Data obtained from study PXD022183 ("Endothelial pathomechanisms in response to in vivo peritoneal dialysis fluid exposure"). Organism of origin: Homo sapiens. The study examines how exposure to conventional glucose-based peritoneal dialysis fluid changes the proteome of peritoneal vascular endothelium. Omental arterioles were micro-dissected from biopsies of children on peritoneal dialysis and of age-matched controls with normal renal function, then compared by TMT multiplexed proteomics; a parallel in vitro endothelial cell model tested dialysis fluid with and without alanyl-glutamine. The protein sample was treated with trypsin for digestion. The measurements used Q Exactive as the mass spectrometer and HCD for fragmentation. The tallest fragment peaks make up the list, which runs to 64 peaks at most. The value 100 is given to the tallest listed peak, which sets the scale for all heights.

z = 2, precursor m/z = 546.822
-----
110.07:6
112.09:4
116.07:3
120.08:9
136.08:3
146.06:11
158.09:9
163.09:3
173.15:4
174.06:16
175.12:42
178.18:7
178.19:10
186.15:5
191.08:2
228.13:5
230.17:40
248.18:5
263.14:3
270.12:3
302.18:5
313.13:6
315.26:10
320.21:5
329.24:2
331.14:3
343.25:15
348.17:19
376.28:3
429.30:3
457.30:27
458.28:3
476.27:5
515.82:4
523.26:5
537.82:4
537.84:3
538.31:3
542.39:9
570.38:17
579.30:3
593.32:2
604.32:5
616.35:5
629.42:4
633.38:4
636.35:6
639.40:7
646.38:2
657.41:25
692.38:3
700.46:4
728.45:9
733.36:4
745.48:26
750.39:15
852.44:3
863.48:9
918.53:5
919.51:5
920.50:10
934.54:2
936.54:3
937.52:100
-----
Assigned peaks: 175.12: y(1); 523.26: y(4); 636.35: y(5); 750.39: y(6); 343.25: b(1); 457.30: b(2); 570.38: b(3); 657.41: b(4); 728.45: b(5); 918.53: b(6); 158.09: y(1)-NH3; 348.17: y(2)-NH3; 733.36: y(6)-NH3; 639.40: b(4)-H2O; 315.26: a(1); 429.30: a(2); 542.39: a(3); 629.42: a(4); 700.46: a(5); 537.82: p-H2O(2+); 538.31: p-NH3(2+); 112.09: imm. R-NH3; 230.17: tag ion
Best candidate: [+229.1629]-LNLSAW[+3.9949]R (confidence 90%)
PTMs: a TMT 6/10/11-plex tag on the N-terminus and oxidation to kynurenine on W6
Explained intensity: 48%
Cleavages seen: 6 of 6
Source protein: Eosinophil peroxidase (EPX, P11678)
Stretches of unproven order: none